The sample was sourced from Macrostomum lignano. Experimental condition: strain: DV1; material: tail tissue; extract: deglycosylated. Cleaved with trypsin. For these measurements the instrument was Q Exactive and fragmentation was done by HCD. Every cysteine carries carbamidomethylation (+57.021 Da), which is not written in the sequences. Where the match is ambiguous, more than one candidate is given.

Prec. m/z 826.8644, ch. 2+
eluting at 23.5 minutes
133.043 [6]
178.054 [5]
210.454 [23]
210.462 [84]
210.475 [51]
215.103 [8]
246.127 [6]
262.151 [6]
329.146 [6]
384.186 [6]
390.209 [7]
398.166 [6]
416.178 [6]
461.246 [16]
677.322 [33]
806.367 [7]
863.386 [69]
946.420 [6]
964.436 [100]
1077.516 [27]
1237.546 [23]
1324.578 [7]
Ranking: {"VDNSCLTGESEAQSR": 0.99}
Chemical formula: C63H105N21O29S; Intensity explained: 65%; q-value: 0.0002; Measured neutral mass: 1651.714 Da; Residues the ladder does not order: V1-D2, S10-E11, S14-R15
What each peak is: C(cam) immonium 133.043, b2+ 215.103, y2+ 262.151, b3+ 329.146, y3+ 390.209, b4-H2O+ 398.166, b4+ 416.178, y4+ 461.246, y6+ 677.322, y7+ 806.367, y8+ 863.386, y9-H2O+ 946.420, y9+ 964.436, y10+ 1077.516, y11+ 1237.546, y12+ 1324.578